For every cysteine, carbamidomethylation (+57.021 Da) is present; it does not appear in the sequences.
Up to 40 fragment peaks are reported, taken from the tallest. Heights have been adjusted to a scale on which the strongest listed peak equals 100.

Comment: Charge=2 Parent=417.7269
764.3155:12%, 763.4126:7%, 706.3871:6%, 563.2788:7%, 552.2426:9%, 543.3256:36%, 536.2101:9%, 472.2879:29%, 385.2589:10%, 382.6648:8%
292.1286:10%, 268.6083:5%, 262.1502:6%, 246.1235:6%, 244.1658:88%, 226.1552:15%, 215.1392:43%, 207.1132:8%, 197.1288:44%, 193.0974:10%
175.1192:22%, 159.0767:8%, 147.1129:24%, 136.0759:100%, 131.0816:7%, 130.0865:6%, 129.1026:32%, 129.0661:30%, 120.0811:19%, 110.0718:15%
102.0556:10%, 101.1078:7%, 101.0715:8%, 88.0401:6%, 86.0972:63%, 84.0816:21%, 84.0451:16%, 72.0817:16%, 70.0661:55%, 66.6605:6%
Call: AGYASPIR [99%]
Mods: none | Formula: C37H59N11O11 | Theoretical neutral mass: 833.4396 Da | Bond coverage: 6 of 7 | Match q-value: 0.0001 | Source protein: Dual-specificity RNA methyltransferase RlmN (rlmN, A1B4Z8) | Residues: 350-357 | Order not fixed by the main ion series: P6-I7
Marked peaks: y(1) (175.1192) | y(3) (385.2589) | y(4) (472.2879) | y(5) (543.3256) | y(6) (706.3871) | y(7) (763.4126) | b(2) (129.0661) | b(3) (292.1286) | a(2) (101.0715) | internal AS-CO (131.0816) | internal AS (159.0767) | immonium P (70.0661) | immonium L/I (86.0972) | immonium Y (136.0759)

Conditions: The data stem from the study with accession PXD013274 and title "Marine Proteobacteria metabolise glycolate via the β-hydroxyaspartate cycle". The sample was obtained from Paracoccus denitrificans PD1222. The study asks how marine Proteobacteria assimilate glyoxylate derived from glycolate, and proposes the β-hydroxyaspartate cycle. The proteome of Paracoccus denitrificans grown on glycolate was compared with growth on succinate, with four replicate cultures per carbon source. Sample conditions: strain: PD1222; material: cells; time: mid-exponential phase; extract: SDS lysate, tryptic peptides (SP3). Protein digestion was performed with trypsin. Instrument = Q Exactive.